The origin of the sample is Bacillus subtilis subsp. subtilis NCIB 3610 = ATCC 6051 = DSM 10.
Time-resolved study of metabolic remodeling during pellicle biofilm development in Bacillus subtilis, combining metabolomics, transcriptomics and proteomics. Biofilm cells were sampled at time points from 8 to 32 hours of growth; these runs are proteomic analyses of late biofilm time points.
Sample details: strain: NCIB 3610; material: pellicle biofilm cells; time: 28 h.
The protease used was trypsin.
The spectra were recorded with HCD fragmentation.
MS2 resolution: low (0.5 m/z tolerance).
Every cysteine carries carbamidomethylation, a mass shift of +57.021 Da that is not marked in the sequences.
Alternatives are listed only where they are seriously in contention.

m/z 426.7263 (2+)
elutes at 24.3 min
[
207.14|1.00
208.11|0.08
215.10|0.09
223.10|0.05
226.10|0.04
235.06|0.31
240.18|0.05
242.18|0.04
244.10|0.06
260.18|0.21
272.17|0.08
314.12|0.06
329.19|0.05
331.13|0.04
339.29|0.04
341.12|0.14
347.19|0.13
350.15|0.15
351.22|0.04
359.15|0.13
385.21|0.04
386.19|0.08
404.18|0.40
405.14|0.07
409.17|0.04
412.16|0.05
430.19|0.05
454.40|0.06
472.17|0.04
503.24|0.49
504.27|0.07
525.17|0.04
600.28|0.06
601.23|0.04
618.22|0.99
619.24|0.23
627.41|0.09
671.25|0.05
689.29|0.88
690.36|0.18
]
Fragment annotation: 260.18: y2; 347.19: y3; 404.18: y4; 503.24: y5; 618.22: y6; 689.29: y7; 235.06: b2; 350.15: b3; 242.18: y2-H2O; 329.19: y3-H2O; 386.19: y4-H2O; 600.28: y6-H2O; 671.25: y7-H2O; 207.14: a2; 351.22: b3 iso1; 405.14: y4 iso1; 504.27: y5 iso1; 619.24: y6 iso1; 690.36: y7 iso1
Assignment: YADVGSLK
Certainty: 0.99
Mods: none
Elemental formula: C38H61N9O13
Calculated monoisotopic mass: 851.4389 Da
Explained intensity: 80%
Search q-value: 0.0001
Protein: Petrobactin-binding protein YclQ (yclQ, P94421)
Residues: 97-104
Taxon: Bacillus subtilis
Neutral mass: 851.438 Da
Order not shown by the fragments: L7-K8